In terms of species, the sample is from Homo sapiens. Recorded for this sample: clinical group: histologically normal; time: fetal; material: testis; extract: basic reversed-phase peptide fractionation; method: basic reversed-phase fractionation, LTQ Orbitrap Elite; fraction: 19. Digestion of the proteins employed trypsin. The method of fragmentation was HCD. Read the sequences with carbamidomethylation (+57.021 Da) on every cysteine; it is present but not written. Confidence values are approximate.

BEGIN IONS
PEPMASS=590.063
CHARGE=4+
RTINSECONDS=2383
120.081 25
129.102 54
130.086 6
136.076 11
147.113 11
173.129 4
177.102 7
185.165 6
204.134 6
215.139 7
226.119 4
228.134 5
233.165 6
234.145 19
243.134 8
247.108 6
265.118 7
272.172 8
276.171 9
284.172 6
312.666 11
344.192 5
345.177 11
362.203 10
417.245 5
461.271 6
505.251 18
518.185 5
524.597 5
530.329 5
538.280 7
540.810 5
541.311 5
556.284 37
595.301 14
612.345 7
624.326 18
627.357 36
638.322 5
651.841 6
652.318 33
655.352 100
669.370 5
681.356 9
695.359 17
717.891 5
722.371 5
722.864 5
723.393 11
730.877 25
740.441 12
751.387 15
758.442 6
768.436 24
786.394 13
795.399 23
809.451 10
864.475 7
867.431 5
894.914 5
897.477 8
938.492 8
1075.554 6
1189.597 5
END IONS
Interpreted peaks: [(147.11, "y1 +K"), (234.15, "y2 +S"), (362.20, "y3 +Q"), (461.27, "y4 +V"), (681.36, "y6 +GY"), (809.45, "y7 +K"), (938.49, "y8 +E"), (1075.55, "y9 +H"), (538.28, "y9++"), (1189.60, "y10 +N"), (595.30, "y10++"), (651.84, "y11++ +I"), (695.36, "y12++ +S"), (730.88, "y13++ +A"), (795.40, "y14++ +E"), (228.13, "b2 +(carb)-AI"), (556.28, "b5 +RDG"), (655.35, "b6 +V"), (768.44, "b7 +I"), (897.48, "b8 +E"), (129.10, "y1-H2O"), (130.09, "y1-NH3"), (344.19, "y3-H2O"), (345.18, "y3-NH3"), (722.37, "y13-NH3++"), (786.39, "y14-H2O++"), (638.32, "b6-NH3"), (627.36, "a6"), (740.44, "a7"), (215.14, "int IE-CO"), (243.13, "int IE"), (136.08, "Imm-Y")]
Suggested sequence: (carb)-AIRDGVIEASINHEKGYVQSK, 99%
Modifications: carbamylation on the N-terminus | Formula: C101H165N31O34 | Monoisotopic mass: 2356.2135 Da | Intensity explained: 65% | Cleavages seen: 16 of 20 | Taxon: Homo sapiens | Measured neutral mass: 2356.223 Da | Order not shown by the fragments: A1-I2, R3-G5, G16-Y17